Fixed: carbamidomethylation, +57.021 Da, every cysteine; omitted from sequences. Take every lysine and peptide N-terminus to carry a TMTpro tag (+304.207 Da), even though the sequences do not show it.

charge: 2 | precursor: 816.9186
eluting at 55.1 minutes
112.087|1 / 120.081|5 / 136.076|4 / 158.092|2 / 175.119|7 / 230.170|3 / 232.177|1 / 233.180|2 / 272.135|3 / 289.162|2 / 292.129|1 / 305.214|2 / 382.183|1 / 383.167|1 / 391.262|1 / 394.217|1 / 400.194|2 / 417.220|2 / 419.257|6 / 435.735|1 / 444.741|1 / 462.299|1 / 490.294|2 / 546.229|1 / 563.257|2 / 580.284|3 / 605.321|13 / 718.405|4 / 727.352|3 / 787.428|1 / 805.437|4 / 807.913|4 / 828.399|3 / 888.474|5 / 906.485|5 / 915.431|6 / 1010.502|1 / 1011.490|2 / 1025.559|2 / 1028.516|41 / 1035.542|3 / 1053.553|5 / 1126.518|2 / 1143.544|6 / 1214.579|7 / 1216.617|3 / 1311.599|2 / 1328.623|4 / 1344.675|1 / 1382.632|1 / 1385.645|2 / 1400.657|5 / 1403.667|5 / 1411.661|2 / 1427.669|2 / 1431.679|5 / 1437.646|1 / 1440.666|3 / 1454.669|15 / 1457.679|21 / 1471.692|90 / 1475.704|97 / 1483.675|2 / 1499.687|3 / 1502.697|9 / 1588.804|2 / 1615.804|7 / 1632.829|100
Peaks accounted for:
* 175.119 = y1+ +R
* 289.162 = y2+ +N
* 417.220 = y3+ +Q
* 580.284 = y4+ +Y
* 727.352 = y5+ +F
* 828.399 = y6+ +T
* 915.431 = y7+ +S
* 1028.516 = y8+ +L
* 1143.544 = y9+ +D
* 1214.579 = y10+ +A
* 419.257 = b1+ +N
* 490.294 = b2+ +A
* 605.321 = b3+ +D
* 718.405 = b4+ +L
* 805.437 = b5+ +S
* 906.485 = b6+ +T
* 1053.553 = b7+ +F
* 1216.617 = b8+ +Y
* 1344.675 = b9+ +Q
* 158.092 = y1-NH3+
* 272.135 = y2-NH3+
* 400.194 = y3-NH3+
* 563.257 = y4-NH3+
* 1010.502 = y8-H2O+
* 1011.490 = y8-NH3+
* 1126.518 = y9-NH3+
* 787.428 = b5-H2O+
* 888.474 = b6-H2O+
* 1035.542 = b7-H2O+
* 391.262 = a1+
* 462.299 = a2+
* 1025.559 = a7+
* 807.913 = p-H2O++
* 1632.829 = p+
* 112.087 = imm. R-NH3
* 120.081 = imm. F
* 136.076 = imm. Y
* 305.214 = intact tag
Matches:
#1 NADLSTFYQNR (99%)
Formula: C65[13C]7H110N18[15N]2O23 | Theoretical neutral mass: 1631.8228 Da | Error: -0.1 ppm | Observed mass: 1631.823 Da | Order taken from the database: none

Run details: The sample was obtained from Rattus norvegicus. Proteolysis: trypsin. Recorded on Q Exactive HF.